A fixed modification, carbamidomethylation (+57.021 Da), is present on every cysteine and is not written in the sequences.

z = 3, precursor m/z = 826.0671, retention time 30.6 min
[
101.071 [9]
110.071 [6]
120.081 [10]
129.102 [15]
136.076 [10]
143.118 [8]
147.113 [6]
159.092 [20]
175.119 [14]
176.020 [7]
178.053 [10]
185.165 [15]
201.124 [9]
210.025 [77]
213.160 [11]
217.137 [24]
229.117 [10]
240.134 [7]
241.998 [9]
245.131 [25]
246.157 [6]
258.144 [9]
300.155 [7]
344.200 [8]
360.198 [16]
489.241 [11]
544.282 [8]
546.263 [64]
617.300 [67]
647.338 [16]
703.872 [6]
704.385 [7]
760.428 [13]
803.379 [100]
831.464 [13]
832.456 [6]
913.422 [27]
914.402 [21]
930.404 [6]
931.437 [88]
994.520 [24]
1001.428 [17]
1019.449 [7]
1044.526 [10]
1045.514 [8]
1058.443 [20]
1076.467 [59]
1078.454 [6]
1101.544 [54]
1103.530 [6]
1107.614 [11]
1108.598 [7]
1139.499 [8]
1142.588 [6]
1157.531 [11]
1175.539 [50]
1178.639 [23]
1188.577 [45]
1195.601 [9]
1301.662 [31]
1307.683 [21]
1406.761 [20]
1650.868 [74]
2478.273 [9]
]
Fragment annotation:
mz,ion
803.38,y7
931.44,y8
617.30,y6
546.26,y5
1076.47,b12
1101.54,y10
1175.54,b13
1188.58,y11
1301.66,y12
913.42,y8-H2O
159.09,immonium W
1001.43,b11-H2O
360.20,y3
185.17,a2
175.12,y1
489.24,y4
213.16,b2
1157.53,b13-H2O
229.12,int LD
1044.53,y9
201.12,int IS
101.07,immonium Q
258.14,int ISG
1019.45,b11
240.13,int ISG-H2O
246.16,y2
930.40,b10-H2O
Top hit: VLDCGGSGTTAGVISGIQWAGENAR [0.99]
Formula: C103H166N32O37S
Precursor mass error: -0.7 ppm
Bond coverage: 15 of 24
Species: Acanthamoeba castellanii
Measured neutral mass: 2475.179 Da

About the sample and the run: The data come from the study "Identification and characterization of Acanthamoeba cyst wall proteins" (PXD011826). Biological source: Acanthamoeba castellanii str. Neff. Experimental condition: strain: Neff; material: purified mature cyst walls. The digesting enzyme was trypsin.